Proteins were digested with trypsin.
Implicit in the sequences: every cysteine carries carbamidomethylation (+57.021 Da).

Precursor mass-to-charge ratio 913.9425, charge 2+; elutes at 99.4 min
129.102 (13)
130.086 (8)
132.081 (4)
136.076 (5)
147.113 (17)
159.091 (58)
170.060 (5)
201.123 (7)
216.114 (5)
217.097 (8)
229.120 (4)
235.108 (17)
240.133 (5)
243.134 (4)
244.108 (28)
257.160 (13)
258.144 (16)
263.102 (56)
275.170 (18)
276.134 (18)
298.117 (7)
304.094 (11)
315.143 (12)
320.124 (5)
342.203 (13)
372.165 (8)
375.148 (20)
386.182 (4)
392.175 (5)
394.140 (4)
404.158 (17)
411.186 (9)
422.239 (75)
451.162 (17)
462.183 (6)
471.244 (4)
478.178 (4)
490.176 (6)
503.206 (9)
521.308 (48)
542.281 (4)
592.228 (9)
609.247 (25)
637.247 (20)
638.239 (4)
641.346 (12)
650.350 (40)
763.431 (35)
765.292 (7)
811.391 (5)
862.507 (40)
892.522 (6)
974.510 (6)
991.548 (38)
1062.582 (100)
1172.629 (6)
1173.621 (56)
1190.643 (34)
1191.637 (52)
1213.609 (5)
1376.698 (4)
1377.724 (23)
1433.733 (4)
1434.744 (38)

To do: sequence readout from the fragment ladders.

Precursor m/z = 913.9425, charge = 2+, neutral mass = 1825.870 Da.

y ions read from the C-terminal end; the starting point is water plus a proton (19.018):
y1 147.113: +128.095 = K
y2 275.170: +128.057 = Q
y3 422.239: +147.069 = F
y4 521.308: +99.069 = V
y5 650.350: +129.042 = E
y6 763.431: +113.081 = L/I
y7 862.507: +99.076 = V
y8 991.548: +129.041 = E
y9 1062.582: +71.034 = A
y10 1190.643: +128.061 = Q
y12 1433.733: +243.090 = a gap that could be D + Q, or E + N, or G + W
Step from the last y ion to MH+: 393.14 = an unassigned stretch

Take a proton (1.007) as the start and read the b series from the N-terminus:
b2 263.102: +262.095 = a gap that could be D + F, or M + M
b3 394.140: +131.038 = M
b4 451.162: +57.022 = G
b5 637.247: +186.085 = W
b6 765.292: +128.045 = Q

Putting the steps together: <gap 262.095>MGWQAEVLEVFQK. This is not a full sequence. Leu and Ile weigh the same, so both are written L.

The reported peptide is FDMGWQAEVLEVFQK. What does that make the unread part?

Gap 262.095 -> FD (262.095)
Calculated mass 1825.871 Da; observed 1825.870 Da.

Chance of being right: 0.99
Fragment assignments:
129.102  y1-H2O
130.086  y1-NH3
147.113  y1
159.091  Imm-W
201.123  internal-EV-CO
216.114  internal-GW-CO
229.120  internal-EV
235.108  a2
243.134  internal-LE
244.108  internal-GW
257.160  y2-H2O
258.144  y2-NH3
263.102  b2
275.170  y2
276.134  internal-FQ
304.094  internal-DMG
315.143  internal-WQ
342.203  internal-EVL
372.165  internal-GWQ
375.148  internal-MGW
386.182  internal-WQA
394.140  b3
422.239  y3
451.162  b4
471.244  internal-EVLE
490.176  internal-DMGW
503.206  internal-MGWQ
521.308  y4
609.247  a5
637.247  b5
650.350  y5
763.431  y6
765.292  b6
862.507  y7
974.510  y8-NH3
991.548  y8
1062.582  y9
1172.629  y10-H2O
1173.621  y10-NH3
1190.643  y10
1376.698  y11
1433.733  y12